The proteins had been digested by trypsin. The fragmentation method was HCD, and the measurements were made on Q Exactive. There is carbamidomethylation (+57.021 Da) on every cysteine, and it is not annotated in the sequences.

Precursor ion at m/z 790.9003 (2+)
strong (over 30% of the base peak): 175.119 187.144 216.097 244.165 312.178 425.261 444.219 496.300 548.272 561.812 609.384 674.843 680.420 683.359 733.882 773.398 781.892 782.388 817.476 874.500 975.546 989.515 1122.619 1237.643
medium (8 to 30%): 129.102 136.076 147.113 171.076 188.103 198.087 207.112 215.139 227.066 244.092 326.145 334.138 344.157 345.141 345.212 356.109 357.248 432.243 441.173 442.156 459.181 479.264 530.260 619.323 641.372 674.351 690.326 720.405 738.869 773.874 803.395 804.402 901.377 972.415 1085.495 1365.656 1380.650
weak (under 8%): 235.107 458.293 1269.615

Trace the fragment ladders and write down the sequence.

For precursor m/z 790.9003 and charge 2+: neutral mass 1579.786 Da.

y-ion series, C-terminus onward, starting at 19.018 (water plus a proton):
y1 175.119: +156.101 = R
y2 312.178: +137.059 = H
y3 425.261: +113.083 = L/I
y4 496.300: +71.039 = A
y5 609.384: +113.084 = L/I
y6 680.420: +71.036 = A
y7 817.476: +137.056 = H
y8 874.500: +57.024 = G
y9 975.546: +101.046 = T
y10 1122.619: +147.073 = F
y11 1237.643: +115.024 = D
Difference between MH+ and the last y ion: 343.15 = an unread stretch

b-ion ladder, read starting at the N-terminus, from a single proton (1.007):
b2 216.097: +215.090 = maybe N + T, or Q + S; order not shown
b3 344.157: +128.060 = Q
b4 459.181: +115.024 = D
b 901.377: +442.196 = an unread stretch
b 972.415: +71.038 = A
b 1085.495: +113.080 = L/I
b 1269.615: +184.120 = maybe A + L/I; order not shown
From the final b ion to the whole peptide (MH+ minus water): 293.17 = maybe H + R; order not shown

That gives [215.090]QDFTGHALALHR; these steps do not settle the rest. Any L could be I.

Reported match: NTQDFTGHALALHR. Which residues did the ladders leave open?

215.090 Da is NT, whose residues add up to 215.091.
Whole peptide: calculated 1579.786 Da, measured 1579.786.

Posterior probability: 99%
Matched peaks: 175.119 y1; 312.178 y2; 425.261 y3; 496.300 y4; 609.384 y5; 680.420 y6; 817.476 y7; 874.500 y8; 975.546 y9; 1122.619 y10; 561.812 y10^2; 1237.643 y11; 619.323 y11^2; 683.359 y12^2; 733.882 y13^2; 216.097 b2; 344.157 b3; 459.181 b4; 901.377 b8; 972.415 b9; 1085.495 b10; 1269.615 b12; 674.351 y12-18^2; 674.843 y12-17^2; 198.087 b2-18; 326.145 b3-18; 441.173 b4-18; 442.156 b4-17; 188.103 a2; 781.892 parent-18^2; 782.388 parent-17^2; 244.092 int. QD; 345.141 int. TQD